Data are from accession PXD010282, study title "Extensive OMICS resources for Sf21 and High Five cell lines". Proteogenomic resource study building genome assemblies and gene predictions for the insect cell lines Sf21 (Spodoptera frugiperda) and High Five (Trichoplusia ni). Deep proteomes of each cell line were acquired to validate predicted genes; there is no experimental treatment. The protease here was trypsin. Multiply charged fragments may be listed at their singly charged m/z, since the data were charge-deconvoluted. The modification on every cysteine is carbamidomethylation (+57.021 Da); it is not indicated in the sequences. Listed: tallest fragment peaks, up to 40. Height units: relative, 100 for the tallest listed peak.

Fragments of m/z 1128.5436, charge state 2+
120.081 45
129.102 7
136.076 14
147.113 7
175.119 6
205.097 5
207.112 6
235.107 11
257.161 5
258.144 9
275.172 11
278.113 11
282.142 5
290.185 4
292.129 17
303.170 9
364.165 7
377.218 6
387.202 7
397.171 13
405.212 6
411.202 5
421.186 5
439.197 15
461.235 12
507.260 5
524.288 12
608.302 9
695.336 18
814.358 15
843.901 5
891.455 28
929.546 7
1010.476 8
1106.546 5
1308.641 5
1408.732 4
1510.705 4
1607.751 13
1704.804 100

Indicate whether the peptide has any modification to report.
No, there is none to report.

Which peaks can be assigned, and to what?
147.11 = y(1), 275.17 = y(2), 461.24 = y(4), 608.30 = y(5), 695.34 = y(6), 891.46 = y(8), 1106.55 = y(10), 1308.64 = y(12), 1510.71 = y(14), 1607.75 = y(15), 1704.80 = y(16), 235.11 = b(2), 439.20 = b(4), 129.10 = y(1)-18, 257.16 = y(2)-18, 258.14 = y(2)-17, 843.90 = y(16)-18^2+, 364.17 = b(3)-18, 421.19 = b(4)-18, 207.11 = a(2), 411.20 = a(4), 205.10 = int FG, 282.14 = int PPS, 292.13 = int SFG, 397.17 = int PPSD, 405.21 = int SFGI, 120.08 = immonium F

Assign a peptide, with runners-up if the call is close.
FSFGIPPSDTTTNPVSFGEQK
Assignment confidence: 99%

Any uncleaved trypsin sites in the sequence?
It has none.